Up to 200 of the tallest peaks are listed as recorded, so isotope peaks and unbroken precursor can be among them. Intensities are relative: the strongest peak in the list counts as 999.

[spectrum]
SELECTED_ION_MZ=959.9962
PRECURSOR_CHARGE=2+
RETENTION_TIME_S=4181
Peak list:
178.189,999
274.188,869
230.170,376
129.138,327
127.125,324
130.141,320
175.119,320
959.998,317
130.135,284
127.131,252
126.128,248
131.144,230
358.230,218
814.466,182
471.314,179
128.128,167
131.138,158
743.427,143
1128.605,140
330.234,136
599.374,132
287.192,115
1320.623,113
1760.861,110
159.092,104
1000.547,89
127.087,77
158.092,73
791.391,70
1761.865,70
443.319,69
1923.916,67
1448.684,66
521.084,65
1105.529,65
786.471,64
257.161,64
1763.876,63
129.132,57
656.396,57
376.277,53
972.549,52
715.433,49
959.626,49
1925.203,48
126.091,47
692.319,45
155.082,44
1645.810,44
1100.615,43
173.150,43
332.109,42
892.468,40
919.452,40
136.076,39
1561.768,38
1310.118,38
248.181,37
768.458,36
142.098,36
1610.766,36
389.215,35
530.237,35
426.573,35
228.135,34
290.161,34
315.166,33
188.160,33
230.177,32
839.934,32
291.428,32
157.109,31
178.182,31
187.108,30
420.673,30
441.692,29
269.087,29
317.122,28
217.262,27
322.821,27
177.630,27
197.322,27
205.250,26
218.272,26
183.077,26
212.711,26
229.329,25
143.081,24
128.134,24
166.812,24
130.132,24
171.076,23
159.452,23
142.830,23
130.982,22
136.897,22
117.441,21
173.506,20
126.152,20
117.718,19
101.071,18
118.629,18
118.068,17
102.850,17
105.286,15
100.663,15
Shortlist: {"[TMT6plex]-GALQGSAWQVSSEDVR": "99%"}
Modifications: a TMT 6/10/11-plex tag on the N-terminus | Error: +1.6 ppm | Intensity explained: 70% | Bonds covered: 13 of 15 | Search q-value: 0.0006 | Organism: Homo sapiens | Neutral mass: 1917.978 Da
Annotation: 101.071 = imm(Q); 126.128 = tag reporter; 127.125 = tag reporter; 127.131 = tag reporter; 128.128 = tag reporter; 128.134 = tag reporter; 129.132 = tag reporter; 129.138 = tag reporter; 130.132 = tag reporter; 130.135 = tag reporter; 130.141 = tag reporter; 131.138 = tag reporter; 131.144 = tag reporter; 157.109 = y1-H2O; 158.092 = y1-NH3; 159.092 = imm(W); 175.119 = y1; 187.108 = VS internal; 228.135 = QV internal; 230.170 = intact tag; 257.161 = y2-NH3; 274.188 = y2; 287.192 = b1; 315.166 = QVS internal; 330.234 = a2; 332.109 = SED internal; 358.230 = b2; 389.215 = y3; 443.319 = a3; 471.314 = b3; 599.374 = b4; 656.396 = b5; 692.319 = y6; 715.433 = a6; 743.427 = b6; 786.471 = a7; 791.391 = y7; 814.466 = b7; 919.452 = y8; 959.998 = p++; 972.549 = a8; 1000.547 = b8; 1100.615 = a9; 1105.529 = y9; 1128.605 = b9; 1320.623 = y12; 1448.684 = y13; 1561.768 = y14; 1645.810 = b14

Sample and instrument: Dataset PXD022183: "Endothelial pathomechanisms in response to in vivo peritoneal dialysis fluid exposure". Organism(s): Homo sapiens. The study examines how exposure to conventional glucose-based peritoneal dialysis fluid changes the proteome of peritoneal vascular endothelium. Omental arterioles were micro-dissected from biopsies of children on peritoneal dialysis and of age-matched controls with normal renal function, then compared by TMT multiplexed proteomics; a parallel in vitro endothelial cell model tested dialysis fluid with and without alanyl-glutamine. Digestion protease: trypsin. Acquisition: HCD on Q Exactive.